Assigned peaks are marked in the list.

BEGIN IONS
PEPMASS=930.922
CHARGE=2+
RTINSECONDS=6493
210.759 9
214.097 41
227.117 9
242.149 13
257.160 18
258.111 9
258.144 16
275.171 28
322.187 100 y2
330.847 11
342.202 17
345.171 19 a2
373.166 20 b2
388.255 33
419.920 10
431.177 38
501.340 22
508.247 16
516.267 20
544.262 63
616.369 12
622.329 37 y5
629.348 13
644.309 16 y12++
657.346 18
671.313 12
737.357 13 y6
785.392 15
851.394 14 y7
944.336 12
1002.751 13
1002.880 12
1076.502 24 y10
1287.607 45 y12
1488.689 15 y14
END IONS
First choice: WWNSPNGPANDGKDFR (confidence 90%)
Modifications: none
Calculated monoisotopic mass: 1859.8339 Da
Intensity explained: 39%
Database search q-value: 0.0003
Protein's organism: Chlorobaculum tepidum

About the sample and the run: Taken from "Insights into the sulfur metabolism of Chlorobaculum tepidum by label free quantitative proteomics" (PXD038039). The sample was sourced from Chlorobaculum tepidum TLS. Experimental condition: material: whole cell lysate; time: 20 hours post incubation. Proteolysis: trypsin. Fragmentation: HCD.